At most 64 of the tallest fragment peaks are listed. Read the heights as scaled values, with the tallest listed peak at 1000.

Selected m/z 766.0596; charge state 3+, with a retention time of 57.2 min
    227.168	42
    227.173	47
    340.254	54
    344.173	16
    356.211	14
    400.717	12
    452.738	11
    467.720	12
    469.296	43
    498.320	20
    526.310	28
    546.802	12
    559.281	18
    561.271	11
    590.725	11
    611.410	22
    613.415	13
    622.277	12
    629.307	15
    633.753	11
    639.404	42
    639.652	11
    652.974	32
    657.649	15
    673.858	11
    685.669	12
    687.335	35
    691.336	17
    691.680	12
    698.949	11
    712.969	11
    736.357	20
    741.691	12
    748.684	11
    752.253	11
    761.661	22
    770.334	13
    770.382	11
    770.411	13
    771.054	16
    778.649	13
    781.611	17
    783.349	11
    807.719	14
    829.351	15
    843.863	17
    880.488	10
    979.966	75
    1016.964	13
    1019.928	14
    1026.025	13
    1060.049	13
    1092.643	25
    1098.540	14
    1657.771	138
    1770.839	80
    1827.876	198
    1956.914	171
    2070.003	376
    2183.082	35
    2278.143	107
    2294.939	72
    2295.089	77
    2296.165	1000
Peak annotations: 559.281 is y5 | 687.335 is y6 | 344.173 is y6++ | 400.717 is y7++ | 629.307 is y11++ | 736.357 is y13++ | 1657.771 is y15 | 1770.839 is y16 | 1827.876 is y17 | 1956.914 is y18 | 652.974 is y18+++ | 2070.003 is y19 | 2183.082 is y20 | 227.173 is b2 | 340.254 is b3 | 469.296 is b4 | 639.404 is b6 | 611.410 is a6 | 2296.165 is p
Leading candidate: LLLEGIGEDVN(+0.98)REGLQGTPER
P(correct): 90%
Elemental formula: C97H162N28O36 | Bonds covered: 11 of 20 | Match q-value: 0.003 | Neutral mass: 2295.157 Da | Stretches of unproven order: G7-E8, D9-V10, N11-G14, G17-R21

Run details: Digestion enzyme: trypsin.